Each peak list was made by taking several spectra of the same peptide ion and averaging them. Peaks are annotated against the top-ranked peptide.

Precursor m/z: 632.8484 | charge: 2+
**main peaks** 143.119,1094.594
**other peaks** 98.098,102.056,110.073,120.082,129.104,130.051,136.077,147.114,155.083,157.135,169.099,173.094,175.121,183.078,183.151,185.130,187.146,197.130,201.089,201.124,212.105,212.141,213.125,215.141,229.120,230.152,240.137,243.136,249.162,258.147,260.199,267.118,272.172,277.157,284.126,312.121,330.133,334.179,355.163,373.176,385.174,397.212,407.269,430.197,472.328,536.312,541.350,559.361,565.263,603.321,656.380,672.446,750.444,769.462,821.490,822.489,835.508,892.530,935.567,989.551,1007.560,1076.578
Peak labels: y(1)+ +R 175.12, y(4)+ +ALL 472.33, y(5)+ +S 559.36, y(6)+ +I 672.45, y(7)+ +Y 835.51, y(8)+ +G 892.53, y(9)+ +D 1007.56, y(10)+ +S 1094.59, b(2)+ +(+57.02)-IS 258.15, b(3)+ +D 373.18, b(4)+ +G 430.20, y(5)-H2O+ 541.35, y(9)-H2O+ 989.55, y(10)-H2O+ 1076.58, b(2)-H2O+ 240.14, b(3)-H2O+ 355.16, a(1)+ 143.12, a(2)+ 230.15, internal-AL-CO 157.14, internal-AL 185.13, internal-IS 201.12, internal-YI-CO 249.16, internal-YI 277.16, internal-GYI 334.18, immonium Y 136.08
Shortlist: {"(+57.02)-ISDGYISALLR": "secure"}
Modifications: carbamidomethylation on the N-terminus; Share of listed intensity explained: 66%; Bonds covered: 8 of 10; From protein: Cytosol aminopeptidase (pepA, P68767); Protein positions: 38-48

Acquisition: The sample comes from Escherichia coli. Fragmented by HCD.